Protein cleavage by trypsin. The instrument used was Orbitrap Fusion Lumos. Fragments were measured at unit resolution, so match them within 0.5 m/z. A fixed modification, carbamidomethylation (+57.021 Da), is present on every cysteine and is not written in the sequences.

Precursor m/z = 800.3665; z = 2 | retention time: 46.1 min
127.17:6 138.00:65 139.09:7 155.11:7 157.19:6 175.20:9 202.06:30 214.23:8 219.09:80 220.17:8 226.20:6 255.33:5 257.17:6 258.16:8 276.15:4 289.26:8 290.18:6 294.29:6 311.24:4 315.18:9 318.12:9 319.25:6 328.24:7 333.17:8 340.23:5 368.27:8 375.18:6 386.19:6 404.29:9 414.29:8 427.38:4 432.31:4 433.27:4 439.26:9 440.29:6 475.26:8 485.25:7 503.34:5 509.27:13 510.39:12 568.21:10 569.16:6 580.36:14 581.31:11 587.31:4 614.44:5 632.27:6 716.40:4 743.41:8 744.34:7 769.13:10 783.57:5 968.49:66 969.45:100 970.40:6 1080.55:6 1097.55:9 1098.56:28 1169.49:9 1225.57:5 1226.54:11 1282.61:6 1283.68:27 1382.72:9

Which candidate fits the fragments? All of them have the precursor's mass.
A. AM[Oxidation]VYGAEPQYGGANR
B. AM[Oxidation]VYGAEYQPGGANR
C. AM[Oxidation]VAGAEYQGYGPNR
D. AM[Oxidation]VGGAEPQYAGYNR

Best fit: D
Tally of matched b and y ions: 5 for A, 5 for B, 6 for C and 15 for D.

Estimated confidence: secure, 99%
Ions assigned:
- y1 +R, 175.20
- y2 +N, 289.26
- y4 +GY, 509.27
- y5 +A, 580.36
- y6 +Y, 743.41
- y8 +PQ, 968.49
- y9 +E, 1097.55
- y11 +GA, 1225.57
- y12 +G, 1282.61
- b2 +AM[Oxidation], 219.09
- b3 +V, 318.12
- b4 +G, 375.18
- b5 +G, 432.31
- b6 +A, 503.34
- b7 +E, 632.27
- y1-H2O, 157.19
- y9-NH3, 1080.55
- b5-H2O, 414.29
- b6-H2O, 485.25
- b7-H2O, 614.44
- a5, 404.29
- a6, 475.26
- a13, 1283.68